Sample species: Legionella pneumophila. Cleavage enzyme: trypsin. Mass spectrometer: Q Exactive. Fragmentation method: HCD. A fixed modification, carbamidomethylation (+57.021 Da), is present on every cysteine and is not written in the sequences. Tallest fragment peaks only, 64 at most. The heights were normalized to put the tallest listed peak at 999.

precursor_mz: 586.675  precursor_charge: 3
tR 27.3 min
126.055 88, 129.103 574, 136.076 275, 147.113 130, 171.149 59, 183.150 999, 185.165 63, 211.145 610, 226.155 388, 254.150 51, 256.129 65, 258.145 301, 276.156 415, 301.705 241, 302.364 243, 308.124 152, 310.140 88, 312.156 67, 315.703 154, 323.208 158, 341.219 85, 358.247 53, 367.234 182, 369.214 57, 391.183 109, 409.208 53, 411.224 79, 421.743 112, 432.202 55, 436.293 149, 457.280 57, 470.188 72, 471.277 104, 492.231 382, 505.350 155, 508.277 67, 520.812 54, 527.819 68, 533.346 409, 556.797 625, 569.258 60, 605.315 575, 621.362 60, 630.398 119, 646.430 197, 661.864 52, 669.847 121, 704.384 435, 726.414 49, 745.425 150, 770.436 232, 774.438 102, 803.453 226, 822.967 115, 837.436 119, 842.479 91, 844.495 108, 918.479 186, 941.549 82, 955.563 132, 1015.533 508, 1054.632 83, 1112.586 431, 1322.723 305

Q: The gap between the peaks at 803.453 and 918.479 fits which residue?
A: gap=115.026; residue=aspartate (D); residue mass=115.027

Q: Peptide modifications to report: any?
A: No, nothing to report.

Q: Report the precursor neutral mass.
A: In daltons, 1757.003, from (m/z − 1.00728) × 3.

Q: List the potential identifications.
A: LPPKPLPPDVVITDEK (confident, 99%)

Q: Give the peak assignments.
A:
- 129.103: y1-H2O
- 147.113: y1
- 183.150: a2
- 211.145: b2
- 226.155: internal PK
- 258.145: y2-H2O
- 276.156: y2
- 310.140: internal PPD
- 312.156: internal PDV
- 323.208: internal PPK
- 391.183: y3
- 409.208: internal PPDV
- 411.224: internal PDVV
- 436.293: b4
- 492.231: y4
- 505.350: a5
- 508.277: internal PPDVV
- 527.819: b10^2
- 533.346: b5
- 556.797: y10^2
- 605.315: y5
- 621.362: internal PPDVVI
- 630.398: internal PPKPLP
- 646.430: b6
- 661.864: y12^2
- 704.384: y6
- 774.438: y14^2
- 803.453: y7
- 822.967: y15^2
- 918.479: y8
- 955.563: b9
- 1015.533: y9
- 1054.632: b10
- 1112.586: y10
- 1322.723: y12

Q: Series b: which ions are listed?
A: b2, b4, b5, b6, b9 and b10.

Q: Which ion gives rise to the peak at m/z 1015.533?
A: The identity of the m/z 1015.533 peak is y9: the last 9 residues (PDVVITDEK), charge 1+.

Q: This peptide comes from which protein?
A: SPOR domain-containing protein (JBJ86_01950, A0AAN5PH53), residues 48 to 63; number of other genes with the same peptide: 5.

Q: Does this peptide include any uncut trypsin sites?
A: No, none.